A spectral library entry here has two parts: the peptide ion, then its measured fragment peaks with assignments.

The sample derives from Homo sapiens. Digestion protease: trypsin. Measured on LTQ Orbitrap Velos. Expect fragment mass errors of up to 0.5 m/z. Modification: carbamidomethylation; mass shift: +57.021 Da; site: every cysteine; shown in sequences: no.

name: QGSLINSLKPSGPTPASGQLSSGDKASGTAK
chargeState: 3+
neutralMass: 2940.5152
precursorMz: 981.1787
mzs: [323.1, 341.1, 351.2, 368.1, 369.1, 370.1, 376.2, 422.2, 440.2, 454.2, 455.3, 463.2, 481.3, 482.2, 483.3, 504.9, 534.2, 560.2, 561.3, 568.3, 569.3, 595.2, 596.3, 597.3, 662.4, 663.4, 665.3, 666.4, 682.4, 683.3, 684.4, 697.5, 778.4, 779.4, 781.6, 782.5, 790.0, 795.3, 796.4, 815.4, 834.4, 852.8, 880.5, 889.5, 909.6, 921.5, 963.6, 964.5, 969.7, 970.6, 1001.2, 1002.0, 1008.5, 1009.5, 1056.2, 1065.2, 1066.1, 1094.5, 1121.7, 1122.6, 1131.7, 1132.7, 1140.8, 1165.3, 1166.1, 1213.3, 1214.2, 1222.3, 1223.2, 1231.7, 1278.9, 1279.7, 1280.6, 1292.7, 1306.6, 1307.6, 1335.4, 1363.7, 1364.7, 1380.6, 1381.6, 1393.6, 1398.4, 1399.3, 1403.5, 1464.6, 1467.8, 1482.6, 1483.7, 1531.7, 1532.7, 1548.8, 1553.7, 1554.7, 1561.7, 1562.7, 1563.7, 1618.7, 1640.7, 1641.7]
intensities: [2, 5, 1, 2, 6, 1, 1, 2, 2, 6, 2, 4, 2, 11, 3, 3, 4, 4, 3, 5, 2, 2, 5, 2, 13, 3, 8, 4, 3, 9, 3, 7, 12, 6, 39, 8, 12, 6, 6, 6, 7, 5, 17, 11, 10, 10, 32, 27, 100, 17, 90, 32, 21, 12, 6, 36, 14, 8, 25, 15, 7, 4, 4, 22, 10, 8, 8, 50, 25, 5, 16, 10, 6, 3, 6, 4, 4, 8, 6, 7, 9, 7, 4, 4, 5, 2, 2, 4, 2, 1, 1, 1, 3, 1, 6, 7, 2, 1, 5, 2]
ion: [null, null, null, null, "b_4-NH3", "b_4-NH3 13C", "y_4", null, null, null, null, "y_5", "b_5-H2O", "b_5-NH3", "b_5-NH3 13C", "y_11 2+", "y_6", null, null, null, null, null, "b_6-NH3", "b_6-NH3 13C", "y_7", "y_7 13C", null, null, "b_7-H2O", "b_7-NH3", "b_7-NH3 13C", "y_15 2+", null, null, "y_17 2+", null, null, null, null, null, "y_9", null, "y_19 2+", null, null, "y_10", null, null, null, null, "y_22 2+", null, "y_11", "y_11 13C", null, "y_23 2+", null, null, "y_12 or y_24 2+", null, null, null, "b_24 2+", "y_25 2+", null, "y_26-H2O 2+", null, "y_26 2+", null, null, "y_27 2+", null, null, null, "y_14", "y_14 13C", "y_28 2+", "b_14-NH3", "b_14-NH3 13C", "b_14", null, "y_15", null, null, null, null, null, null, null, null, null, "b_16", null, null, "y_17", "y_17 13C", null, null, null, null]
ID confidence: firm